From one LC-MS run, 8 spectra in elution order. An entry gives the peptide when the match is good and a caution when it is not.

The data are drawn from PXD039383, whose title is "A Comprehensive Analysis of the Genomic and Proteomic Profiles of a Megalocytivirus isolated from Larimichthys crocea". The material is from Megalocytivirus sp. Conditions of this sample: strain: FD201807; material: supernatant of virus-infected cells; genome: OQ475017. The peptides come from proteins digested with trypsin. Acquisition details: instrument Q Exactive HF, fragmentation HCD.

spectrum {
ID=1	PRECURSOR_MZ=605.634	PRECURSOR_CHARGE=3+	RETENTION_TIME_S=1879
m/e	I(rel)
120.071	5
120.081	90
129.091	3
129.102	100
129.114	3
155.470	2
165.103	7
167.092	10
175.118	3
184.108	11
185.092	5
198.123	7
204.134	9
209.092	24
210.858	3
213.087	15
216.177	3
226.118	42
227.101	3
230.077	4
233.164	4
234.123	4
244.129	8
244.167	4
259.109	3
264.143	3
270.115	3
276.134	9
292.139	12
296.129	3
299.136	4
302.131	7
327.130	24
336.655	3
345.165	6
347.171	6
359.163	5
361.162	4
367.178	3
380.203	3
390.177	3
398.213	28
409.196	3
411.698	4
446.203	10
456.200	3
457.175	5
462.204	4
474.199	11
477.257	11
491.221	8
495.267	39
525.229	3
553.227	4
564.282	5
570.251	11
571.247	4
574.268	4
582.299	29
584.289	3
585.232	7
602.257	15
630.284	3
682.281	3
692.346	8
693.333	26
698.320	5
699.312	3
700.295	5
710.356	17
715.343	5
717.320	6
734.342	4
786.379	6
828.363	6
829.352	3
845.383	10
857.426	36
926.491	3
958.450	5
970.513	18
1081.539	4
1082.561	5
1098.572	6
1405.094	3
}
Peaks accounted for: y2 +GK 204.134; y3 +H(+57.02) 398.213; y4 +P 495.267; y5 +S 582.299; y6 +Q 710.356; y7 +F 857.426; y8 +L 970.513; y9 +Q 1098.572; y13^2 786.379; b2 +DK 244.129; b5 +PDN 570.251; b6 +F 717.320; b6^2 359.163; b7 +Q 845.383; y1-H2O 129.102; y3-H2O 380.203; y4-H2O 477.257; y5-H2O 564.282; y6-H2O 692.346; y6-NH3 693.333; y6-NH3^2 347.171; y9-NH3 1081.539; b2-H2O 226.118; b2-NH3 227.101; b5-NH3 553.227; b6-H2O 699.312; b6-NH3 700.295; int(SP) 185.092; int(PD) 213.087; int(DN) 230.077; int(FQ) 276.134; int(PH(+57.02)) 292.139; int(PDN) 327.130; int(NFQ) 390.177; int(PDNF) 474.199; int(PDNFQ) 602.257; int(PDNFQL) 715.343; immonium F 120.081
Peptide call: DKPDNFQLFQSPH(+57.02)GK
Reliability: more likely than not, 75%
Alternatives: something unlisted [less likely, 25%]
Precursor neutral mass: 1813.880 Da

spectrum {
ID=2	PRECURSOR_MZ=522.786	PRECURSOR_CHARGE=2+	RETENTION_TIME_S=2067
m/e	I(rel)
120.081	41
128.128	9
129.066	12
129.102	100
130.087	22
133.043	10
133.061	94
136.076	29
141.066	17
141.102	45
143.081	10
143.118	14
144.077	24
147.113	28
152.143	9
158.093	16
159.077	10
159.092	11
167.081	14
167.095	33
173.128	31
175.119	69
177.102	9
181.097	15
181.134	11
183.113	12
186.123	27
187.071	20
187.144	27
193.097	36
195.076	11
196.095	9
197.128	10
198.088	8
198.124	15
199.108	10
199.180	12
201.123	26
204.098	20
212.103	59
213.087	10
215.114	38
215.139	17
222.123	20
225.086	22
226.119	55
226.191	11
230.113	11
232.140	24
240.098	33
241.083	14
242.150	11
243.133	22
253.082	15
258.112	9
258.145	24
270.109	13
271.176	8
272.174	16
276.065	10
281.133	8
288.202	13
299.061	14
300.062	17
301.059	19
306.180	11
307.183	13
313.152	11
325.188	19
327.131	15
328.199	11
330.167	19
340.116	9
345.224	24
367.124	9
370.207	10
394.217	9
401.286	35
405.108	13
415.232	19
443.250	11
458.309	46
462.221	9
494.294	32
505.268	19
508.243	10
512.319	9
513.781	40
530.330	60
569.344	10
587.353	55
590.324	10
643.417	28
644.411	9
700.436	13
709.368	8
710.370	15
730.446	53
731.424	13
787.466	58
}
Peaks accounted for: y1 +R 175.119; y2 +I 288.202; y3 +L 401.286; y4 +E(+57.02) 587.353; y5 +L 700.436; y6 +S 787.466; b2 +QE 258.112; y1-NH3 158.093; y2-NH3 271.176; y4-H2O 569.344; b2-H2O 240.098; b2-NH3 241.083; b3-H2O 327.131; a2 230.113; precursor-H2O^2 513.781
Peptide call: QESLE(+57.02)LIR
Reliability: more likely than not, 65%
Alternatives: something unlisted [less likely, 35%]
Precursor neutral mass: 1043.557 Da

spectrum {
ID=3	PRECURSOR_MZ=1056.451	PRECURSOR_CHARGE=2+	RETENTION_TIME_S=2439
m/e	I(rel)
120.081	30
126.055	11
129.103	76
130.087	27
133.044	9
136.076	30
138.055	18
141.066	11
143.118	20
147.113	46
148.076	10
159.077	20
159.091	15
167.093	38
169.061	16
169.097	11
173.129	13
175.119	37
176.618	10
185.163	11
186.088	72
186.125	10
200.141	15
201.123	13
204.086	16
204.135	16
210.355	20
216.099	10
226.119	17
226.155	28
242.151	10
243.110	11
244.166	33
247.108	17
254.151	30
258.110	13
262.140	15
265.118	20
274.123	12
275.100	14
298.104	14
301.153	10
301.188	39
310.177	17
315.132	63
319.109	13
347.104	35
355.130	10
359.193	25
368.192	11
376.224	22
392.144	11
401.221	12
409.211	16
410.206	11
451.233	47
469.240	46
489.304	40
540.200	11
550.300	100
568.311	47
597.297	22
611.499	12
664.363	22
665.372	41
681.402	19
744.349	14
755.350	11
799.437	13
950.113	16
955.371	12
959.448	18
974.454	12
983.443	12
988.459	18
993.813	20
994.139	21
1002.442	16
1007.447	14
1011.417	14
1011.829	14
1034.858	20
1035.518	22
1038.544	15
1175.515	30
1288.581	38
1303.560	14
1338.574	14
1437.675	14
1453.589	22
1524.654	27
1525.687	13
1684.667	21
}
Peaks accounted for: y1 +K 147.113; y2 +Y 310.177; y4 +TE(+57.02) 597.297; y5 +F 744.349; y7 +NT 959.448; y9 +SE 1175.515; y10 +Y 1338.574; y11 +D 1453.589; y12 +A 1524.654; y13 +C(+57.02) 1684.667; b2 +GQ 186.088; b3 +E 315.132; y1-H2O 129.103; y1-NH3 130.087; b2-NH3 169.061; b3-NH3 298.104; b4-H2O 410.206; int(C(+57.02)AD) 347.104; immonium F 120.081; immonium C(cam) 133.044; immonium Y 136.076
Peptide call: GQELC(+57.02)ADYSENTFTE(+57.02)YK
Reliability: more likely than not, 75%
Alternatives: something unlisted [less likely, 25%]
Precursor neutral mass: 2110.887 Da

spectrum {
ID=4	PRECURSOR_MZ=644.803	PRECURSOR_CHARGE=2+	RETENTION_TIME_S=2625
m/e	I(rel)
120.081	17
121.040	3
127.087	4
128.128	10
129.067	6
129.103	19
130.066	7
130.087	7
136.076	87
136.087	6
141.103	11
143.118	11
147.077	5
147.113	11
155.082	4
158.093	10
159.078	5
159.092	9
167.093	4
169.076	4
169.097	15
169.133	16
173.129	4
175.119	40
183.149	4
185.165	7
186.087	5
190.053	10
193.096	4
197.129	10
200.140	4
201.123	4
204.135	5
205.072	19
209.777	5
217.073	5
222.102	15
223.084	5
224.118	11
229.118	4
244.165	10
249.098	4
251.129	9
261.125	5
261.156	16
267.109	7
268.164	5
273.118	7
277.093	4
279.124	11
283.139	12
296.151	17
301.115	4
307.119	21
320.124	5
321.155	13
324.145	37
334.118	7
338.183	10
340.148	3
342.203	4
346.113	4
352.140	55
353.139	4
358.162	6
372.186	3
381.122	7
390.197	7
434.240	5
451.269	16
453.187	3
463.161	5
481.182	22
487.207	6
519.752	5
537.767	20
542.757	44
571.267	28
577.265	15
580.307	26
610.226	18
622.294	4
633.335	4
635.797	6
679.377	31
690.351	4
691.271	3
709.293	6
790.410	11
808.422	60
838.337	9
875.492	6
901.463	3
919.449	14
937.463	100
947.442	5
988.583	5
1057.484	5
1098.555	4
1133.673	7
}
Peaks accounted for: y1 +R 175.119; y2 +Y 338.183; y3 +I 451.269; y4 +E 580.307; y5 +V 679.377; y6 +E 808.422; y7 +E 937.463; y8^2 +H 537.767; b2 +(+27.99)-WH 352.140; b3 +E 481.182; b4 +E 610.226; b5 +V 709.293; b6 +E 838.337; y1-NH3 158.093; y2-NH3 321.155; y3-NH3 434.240; y6-H2O 790.410; y7-H2O 919.449; y8-NH3 1057.484; a2 324.145; a3 453.187; precursor-H2O^2 635.797; int(EV-CO) 201.123; int(EV) 229.118; int(HE-H2O) 249.098; int(HE) 267.109; int(EEV-H2O) 340.148; int(VEI) 342.203; int(EEV) 358.162; int(EEVE) 487.207; immonium Y 136.076; immonium W 159.092
Peptide call: (+27.99)-WHEEVEIYR
Reliability: highly likely, 90%
Alternatives: -
Molecular formula: C59H81N15O18; Share of listed intensity explained: 53%; Precursor neutral mass: 1287.591 Da

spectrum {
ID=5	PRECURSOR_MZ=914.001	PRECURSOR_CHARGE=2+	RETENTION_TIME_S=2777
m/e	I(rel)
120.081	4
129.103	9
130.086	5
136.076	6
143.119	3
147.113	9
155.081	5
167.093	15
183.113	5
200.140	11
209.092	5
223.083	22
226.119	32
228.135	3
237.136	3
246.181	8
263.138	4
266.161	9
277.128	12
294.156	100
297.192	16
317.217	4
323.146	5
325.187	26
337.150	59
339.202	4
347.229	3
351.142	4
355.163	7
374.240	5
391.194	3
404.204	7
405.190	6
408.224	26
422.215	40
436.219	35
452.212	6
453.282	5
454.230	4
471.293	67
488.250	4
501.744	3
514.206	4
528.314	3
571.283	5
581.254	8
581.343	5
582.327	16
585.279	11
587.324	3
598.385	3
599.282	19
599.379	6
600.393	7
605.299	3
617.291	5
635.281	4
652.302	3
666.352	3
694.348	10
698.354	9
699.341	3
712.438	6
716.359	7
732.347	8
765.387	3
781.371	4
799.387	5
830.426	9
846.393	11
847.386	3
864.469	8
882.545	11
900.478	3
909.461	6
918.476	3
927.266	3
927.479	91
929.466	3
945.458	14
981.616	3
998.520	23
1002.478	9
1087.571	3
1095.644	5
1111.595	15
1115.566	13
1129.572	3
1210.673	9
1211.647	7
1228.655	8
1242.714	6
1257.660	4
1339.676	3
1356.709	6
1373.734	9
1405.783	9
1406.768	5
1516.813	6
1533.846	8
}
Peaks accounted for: y1 +K 147.113; y2 +V 246.181; y3 +A 317.217; y4 +G 374.240; y5 +P 471.293; y7 +IQ 712.438; y9 +GL 882.545; y10 +V 981.616; y11 +N 1095.644; y12 +F 1242.714; y13 +Y 1405.783; y14 +Q 1533.846; y15^2 +H(+57.02) 864.469; b2 +VH(+57.02) 294.156; b3 +Q 422.215; b4 +Y 585.279; b5 +F 732.347; b6 +N 846.393; b7 +V 945.458; b8 +G 1002.478; b8^2 501.744; b9 +L 1115.566; b10 +I 1228.655; b11 +Q 1356.709; y1-H2O 129.103; y1-NH3 130.086; y6-NH3 582.327; y14-NH3 1516.813; b3-H2O 404.204; b3-NH3 405.190; b11-NH3 1339.676; a2 266.161; a9 1087.571; int(PGA) 226.119; int(GAV) 228.135; int(PGAV) 325.187; int(IQP) 339.202; immonium F 120.081; immonium Y 136.076
Peptide call: VH(+57.02)QYFNVGLIQPGAVK
Reliability: more likely than not, 75%
Alternatives: something unlisted [less likely, 25%]
Precursor neutral mass: 1825.987 Da

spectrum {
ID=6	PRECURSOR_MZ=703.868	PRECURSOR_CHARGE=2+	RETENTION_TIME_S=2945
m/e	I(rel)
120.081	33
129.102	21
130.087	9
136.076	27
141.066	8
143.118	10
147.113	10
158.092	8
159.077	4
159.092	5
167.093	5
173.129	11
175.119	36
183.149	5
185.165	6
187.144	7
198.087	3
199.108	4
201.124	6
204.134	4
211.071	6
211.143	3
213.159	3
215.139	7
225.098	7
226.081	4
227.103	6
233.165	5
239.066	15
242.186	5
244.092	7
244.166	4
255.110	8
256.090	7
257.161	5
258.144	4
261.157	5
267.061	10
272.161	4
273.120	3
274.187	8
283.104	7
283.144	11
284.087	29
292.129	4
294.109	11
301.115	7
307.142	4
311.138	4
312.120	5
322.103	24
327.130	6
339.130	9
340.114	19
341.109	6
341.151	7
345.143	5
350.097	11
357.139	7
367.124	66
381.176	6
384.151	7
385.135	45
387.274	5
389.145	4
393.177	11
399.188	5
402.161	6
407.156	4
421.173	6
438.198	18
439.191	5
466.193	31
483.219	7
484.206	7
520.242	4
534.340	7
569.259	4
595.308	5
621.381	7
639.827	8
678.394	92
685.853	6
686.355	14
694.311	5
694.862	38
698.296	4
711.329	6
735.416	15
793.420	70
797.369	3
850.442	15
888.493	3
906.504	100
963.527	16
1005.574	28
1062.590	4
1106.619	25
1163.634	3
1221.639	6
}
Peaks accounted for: y1 +R 175.119; y2 +V 274.187; y3 +I 387.274; y4 +F 534.340; y6 +GS 678.394; y7 +D 793.420; y8 +I 906.504; y9 +V 1005.574; y10 +T 1106.619; b2 +QD(+57.02) 301.115; b3 +T 402.161; y1-NH3 158.092; y2-NH3 257.161; y8-H2O 888.493; b2-H2O 283.104; b2-NH3 284.087; b3-H2O 384.151; b3-NH3 385.135; b4-H2O 483.219; b4-NH3 484.206; b6-H2O 711.329; a2 273.120; precursor-H2O^2 694.862; int(TV-CO) 173.129; int(VI-CO) 185.165; int(TV) 201.124; int(VI) 213.159; int(GSF) 292.129; int(DGSF) 407.156; immonium F 120.081
Peptide call: QD(+57.02)TVIDGSFIVR
Reliability: more likely than not, 65%
Alternatives: (+57.02)-QDTVIDGSFIVR [less likely, 5%]; something unlisted [less likely, 30%]
Localization is not certain.
Precursor neutral mass: 1405.721 Da

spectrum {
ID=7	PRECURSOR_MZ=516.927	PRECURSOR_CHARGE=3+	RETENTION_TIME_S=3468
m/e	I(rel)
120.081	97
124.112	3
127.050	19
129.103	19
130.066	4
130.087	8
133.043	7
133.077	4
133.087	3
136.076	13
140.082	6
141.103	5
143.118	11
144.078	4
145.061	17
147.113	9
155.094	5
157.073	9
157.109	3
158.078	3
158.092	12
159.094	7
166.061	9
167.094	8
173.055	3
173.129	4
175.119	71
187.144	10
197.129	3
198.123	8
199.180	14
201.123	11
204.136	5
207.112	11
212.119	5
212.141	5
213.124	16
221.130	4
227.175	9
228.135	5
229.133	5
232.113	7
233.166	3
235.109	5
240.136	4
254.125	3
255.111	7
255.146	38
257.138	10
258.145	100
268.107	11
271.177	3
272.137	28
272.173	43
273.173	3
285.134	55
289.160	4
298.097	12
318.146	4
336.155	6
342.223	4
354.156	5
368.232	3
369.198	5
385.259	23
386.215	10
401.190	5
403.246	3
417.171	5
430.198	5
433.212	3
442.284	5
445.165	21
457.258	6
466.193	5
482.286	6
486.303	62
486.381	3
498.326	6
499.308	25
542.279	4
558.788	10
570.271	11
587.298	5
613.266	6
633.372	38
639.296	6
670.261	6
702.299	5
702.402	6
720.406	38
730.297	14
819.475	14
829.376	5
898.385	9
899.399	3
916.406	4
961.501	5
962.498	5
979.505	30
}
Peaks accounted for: y1 +R 175.119; y2 +P 272.173; y3 +L 385.259; y4 +T 486.303; y5 +F 633.372; y6 +S 720.406; y7 +V 819.475; y8 +C(+57.02) 979.505; y9^2 +H 558.788; b1 +(+57.02)-D 173.055; b3 +LF 433.212; b4 +H 570.271; b5 +C(+57.02) 730.297; b6 +V 829.376; b7 +S 916.406; b10^2 +FTL 639.296; y1-H2O 157.109; y1-NH3 158.092; y2-NH3 255.146; y3-NH3 368.232; y6-H2O 702.402; y8-H2O 961.501; b7-H2O 898.385; a1 145.061; a2 258.145; int(SF-CO) 207.112; int(SF) 235.109; int(FH-CO) 257.138; int(FH) 285.134; int(HC(+57.02)) 298.097; int(SFT-H2O) 318.146; int(SFT) 336.155; int(FHC(+57.02)) 445.165; immonium F 120.081; immonium C(cam) 133.043; y8-H2O iso1 962.498
Peptide call: (+57.02)-DLFHC(+57.02)VSFTLPR
Reliability: more likely than not, 65%
Alternatives: D(+57.02)LFHC(+57.02)VSFTLPR [less likely, 15%]; DLFH(+57.02)C(+57.02)VSFTLPR [less likely, 5%]
Localization is not certain.
Precursor neutral mass: 1547.759 Da

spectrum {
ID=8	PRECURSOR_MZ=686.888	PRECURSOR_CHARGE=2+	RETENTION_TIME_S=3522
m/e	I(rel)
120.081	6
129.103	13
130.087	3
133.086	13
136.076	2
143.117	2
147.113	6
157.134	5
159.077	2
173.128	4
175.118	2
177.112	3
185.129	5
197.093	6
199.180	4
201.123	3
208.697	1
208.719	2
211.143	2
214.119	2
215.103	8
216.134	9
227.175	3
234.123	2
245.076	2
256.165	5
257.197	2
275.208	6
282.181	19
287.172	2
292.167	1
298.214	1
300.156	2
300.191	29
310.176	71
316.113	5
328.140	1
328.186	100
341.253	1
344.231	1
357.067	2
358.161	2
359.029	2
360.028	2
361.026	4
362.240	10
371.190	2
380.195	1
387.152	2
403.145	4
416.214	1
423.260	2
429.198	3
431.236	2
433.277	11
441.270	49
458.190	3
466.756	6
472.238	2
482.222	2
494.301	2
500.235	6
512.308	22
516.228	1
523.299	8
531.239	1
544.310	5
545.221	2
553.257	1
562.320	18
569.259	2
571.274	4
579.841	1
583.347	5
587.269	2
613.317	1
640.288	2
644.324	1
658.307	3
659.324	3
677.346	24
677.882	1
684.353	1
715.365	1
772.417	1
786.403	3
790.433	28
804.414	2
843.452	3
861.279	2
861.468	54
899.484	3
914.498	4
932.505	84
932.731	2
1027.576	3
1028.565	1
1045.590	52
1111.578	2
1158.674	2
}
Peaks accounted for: y1 +K 147.113; y2 +K 275.208; y3 +S 362.240; y4 +A 433.277; y5 +E 562.320; y6 +D 677.346; y7 +I 790.433; y8 +A 861.468; y8^2 431.236; y9 +A 932.505; y9^2 466.756; y10 +L 1045.590; y10^2 523.299; y11 +I 1158.674; y11^2 579.841; b2 +(+27.99)-VS 215.103; b3 +I 328.186; b4 +L 441.270; b5 +A 512.308; b6 +A 583.347; y1-H2O 129.103; y1-NH3 130.087; y2-H2O 257.197; y3-H2O 344.231; y5-H2O 544.310; y7-H2O 772.417; y8-H2O 843.452; y9-H2O 914.498; y10-H2O 1027.576; y10-NH3 1028.565; b2-H2O 197.093; b3-H2O 310.176; b4-H2O 423.260; b5-H2O 494.301; a3 300.191; precursor-H2O^2 677.882; int(LA-CO) 157.134; int(AS) 159.077; int(SI-CO) 173.128; int(LA) 185.129; int(IL-CO) 199.180; int(SI) 201.123; int(SK) 216.134; int(IL) 227.175; int(DE) 245.076; int(LAA) 256.165; int(ASK) 287.172; int(ILA) 298.214; int(AID) 300.156; int(DEA) 316.113; int(IDE) 358.161; int(AAID) 371.190; int(DEAS) 403.145; int(EASK) 416.214; int(AIDE) 429.198
Peptide call: (+27.99)-VSILAAIDEASKK
Reliability: highly likely, 90%
Alternatives: -
Molecular formula: C60H105N15O21; Share of listed intensity explained: 85%; Precursor neutral mass: 1371.761 Da